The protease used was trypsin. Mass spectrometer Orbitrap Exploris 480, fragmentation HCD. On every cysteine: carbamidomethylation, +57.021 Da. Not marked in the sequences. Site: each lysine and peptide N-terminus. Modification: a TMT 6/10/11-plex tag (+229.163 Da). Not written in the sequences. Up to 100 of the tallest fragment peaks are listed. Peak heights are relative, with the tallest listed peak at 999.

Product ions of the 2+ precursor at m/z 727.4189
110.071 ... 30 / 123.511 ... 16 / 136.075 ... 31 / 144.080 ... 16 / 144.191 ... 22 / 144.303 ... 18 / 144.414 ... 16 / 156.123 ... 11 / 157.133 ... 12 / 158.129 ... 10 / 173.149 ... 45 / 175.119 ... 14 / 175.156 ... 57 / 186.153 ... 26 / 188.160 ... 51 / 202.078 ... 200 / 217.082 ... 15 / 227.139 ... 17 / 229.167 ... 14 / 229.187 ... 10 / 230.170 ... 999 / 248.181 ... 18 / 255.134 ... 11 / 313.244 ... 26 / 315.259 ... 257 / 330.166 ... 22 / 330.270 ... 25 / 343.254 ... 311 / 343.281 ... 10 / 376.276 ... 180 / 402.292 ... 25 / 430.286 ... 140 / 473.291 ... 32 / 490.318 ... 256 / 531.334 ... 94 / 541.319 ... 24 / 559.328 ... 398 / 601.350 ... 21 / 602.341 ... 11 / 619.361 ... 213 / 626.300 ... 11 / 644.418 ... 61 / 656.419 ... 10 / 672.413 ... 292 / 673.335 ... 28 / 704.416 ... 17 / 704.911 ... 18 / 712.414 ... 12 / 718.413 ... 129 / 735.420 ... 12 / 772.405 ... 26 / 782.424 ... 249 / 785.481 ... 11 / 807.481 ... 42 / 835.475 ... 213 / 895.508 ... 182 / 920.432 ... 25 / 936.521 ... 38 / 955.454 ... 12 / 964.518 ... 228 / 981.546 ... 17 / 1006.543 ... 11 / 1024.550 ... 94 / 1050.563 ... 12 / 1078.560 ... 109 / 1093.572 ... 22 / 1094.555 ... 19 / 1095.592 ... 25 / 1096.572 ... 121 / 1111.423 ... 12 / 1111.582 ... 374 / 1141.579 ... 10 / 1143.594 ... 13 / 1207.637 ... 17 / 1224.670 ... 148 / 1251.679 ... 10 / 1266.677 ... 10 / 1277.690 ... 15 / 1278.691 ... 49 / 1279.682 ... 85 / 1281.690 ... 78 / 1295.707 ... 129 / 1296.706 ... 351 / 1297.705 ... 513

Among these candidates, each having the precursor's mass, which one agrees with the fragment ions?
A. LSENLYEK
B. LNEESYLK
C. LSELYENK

Choose C, LSELYENK. Matched b and y ions by option: 8 for A, 4 for B and 14 for C.

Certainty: firm, 99%
Annotated peaks: 136.075 -> imm Y, 217.082 -> int SE, 230.170 -> intact tag, 315.259 -> a1, 330.166 -> int SEL, 343.254 -> b1, 376.276 -> y1, 402.292 -> a2, 430.286 -> b2, 473.291 -> y2-NH3, 490.318 -> y2, 531.334 -> a3, 541.319 -> b3-H2O, 559.328 -> b3, 601.350 -> y3-H2O, 619.361 -> y3, 644.418 -> a4, 672.413 -> b4, 718.413 -> prec-H2O^2, 782.424 -> y4, 807.481 -> a5, 835.475 -> b5, 895.508 -> y5, 936.521 -> a6, 964.518 -> b6, 1006.543 -> y6-H2O, 1024.550 -> y6, 1050.563 -> a7, 1078.560 -> b7, 1093.572 -> y7-H2O, 1094.555 -> y7-NH3, 1111.582 -> y7